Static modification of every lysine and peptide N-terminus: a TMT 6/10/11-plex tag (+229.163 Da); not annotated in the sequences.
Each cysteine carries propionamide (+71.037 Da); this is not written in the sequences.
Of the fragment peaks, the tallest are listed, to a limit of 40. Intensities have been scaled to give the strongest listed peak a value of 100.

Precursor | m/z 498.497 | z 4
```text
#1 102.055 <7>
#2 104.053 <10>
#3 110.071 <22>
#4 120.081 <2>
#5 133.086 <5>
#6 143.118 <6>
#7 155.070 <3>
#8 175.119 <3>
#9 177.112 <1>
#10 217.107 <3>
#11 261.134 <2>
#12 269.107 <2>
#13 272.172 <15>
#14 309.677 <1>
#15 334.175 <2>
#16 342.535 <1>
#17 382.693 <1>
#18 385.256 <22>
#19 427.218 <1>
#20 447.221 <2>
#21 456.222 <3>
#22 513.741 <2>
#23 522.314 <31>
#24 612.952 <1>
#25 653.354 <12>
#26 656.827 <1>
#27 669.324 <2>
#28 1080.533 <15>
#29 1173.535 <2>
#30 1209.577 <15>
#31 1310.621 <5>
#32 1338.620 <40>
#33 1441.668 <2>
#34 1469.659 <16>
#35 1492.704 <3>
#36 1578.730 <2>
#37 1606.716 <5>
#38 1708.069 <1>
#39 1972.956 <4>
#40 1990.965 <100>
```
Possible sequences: {"MRETAFDEEMHLPR": "99%"}
Molecular formula: C82[13C]4H136N23[15N]O26S2
Matched intensity: 90%
Bonds covered: 9 of 13
Protein's organism: Mus musculus
Measured neutral mass: 1989.959 Da
Residues the ladder does not order: M1-A5
Matched peaks: precursor (1990.965), b9 (1338.620), y4 (522.314), y3 (385.256), imm. H (110.071), b10 (1469.659), b7 (1080.533), y2 (272.172), b8 (1209.577), y5 (653.354), imm. M (104.053), imm. E (102.055), a9 (1310.621), b11 (1606.716), y7(2+) (456.222), y1 (175.119), imm. F (120.081), a11 (1578.730), y7-H2O(2+) (447.221), a10 (1441.668), y9 (1173.535), int(MH) (269.107), y8(2+) (513.741), y6-H2O(2+) (382.693)

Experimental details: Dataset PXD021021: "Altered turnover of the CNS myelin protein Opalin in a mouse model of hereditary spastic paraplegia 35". Organism of origin: Mus musculus. Sample conditions: material: brain myelin; mixed conditions: wild type and FA2H knockout at 6, 13 and 17 months. Proteins were subjected to digestion with trypsin. Instrument used: LTQ Orbitrap Velos. Where isotope peaks gave a fragment's charge, it was converted to its singly charged m/z.